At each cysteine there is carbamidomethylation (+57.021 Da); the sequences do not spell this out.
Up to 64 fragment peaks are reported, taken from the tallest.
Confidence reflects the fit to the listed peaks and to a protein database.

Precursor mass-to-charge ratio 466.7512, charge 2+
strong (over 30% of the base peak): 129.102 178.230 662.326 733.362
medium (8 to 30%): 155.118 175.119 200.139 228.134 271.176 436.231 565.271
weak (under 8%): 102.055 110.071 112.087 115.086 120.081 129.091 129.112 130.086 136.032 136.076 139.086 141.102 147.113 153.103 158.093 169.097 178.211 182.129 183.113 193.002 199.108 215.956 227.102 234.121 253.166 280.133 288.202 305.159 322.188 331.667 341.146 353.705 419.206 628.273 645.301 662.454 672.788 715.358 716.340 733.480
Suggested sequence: AKAPENFR (firm, 99%)
Mods: none
Bonds covered: 6 of 7
Precursor neutral mass: 931.488 Da
Residues the ladder does not order: A1-K2
Marked peaks: [(175.12, "y1"), (322.19, "y2"), (436.23, "y3"), (565.27, "y4"), (662.33, "y5"), (331.67, "y5^2+"), (733.36, "y6"), (200.14, "b2"), (271.18, "b3"), (158.09, "y1-NH3"), (305.16, "y2-NH3"), (419.21, "y3-NH3"), (645.30, "y5-NH3"), (715.36, "y6-H2O"), (716.34, "y6-NH3"), (182.13, "b2-H2O"), (183.11, "b2-NH3"), (253.17, "b3-H2O"), (141.10, "int AP-CO"), (169.10, "int AP"), (199.11, "int PE-CO"), (227.10, "int PE"), (341.15, "int PEN"), (102.06, "imm. E"), (112.09, "imm. R-NH3"), (120.08, "imm. F")]

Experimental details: The sample was prepared from Arabidopsis thaliana. Co-immunoprecipitation of epitope-tagged ASF1 from young inflorescences; urea digestion with Lys-C and trypsin; C18 desalting; 140 min nano-LC gradient on an in-house ReproSil C18 column; Orbitrap Fusion/Lumos MS/MS. Recorded for this sample: strain: Col-0; method: IP-MS, 140 min gradient, Orbitrap. Digest: trypsin. The spectra were recorded with HCD fragmentation.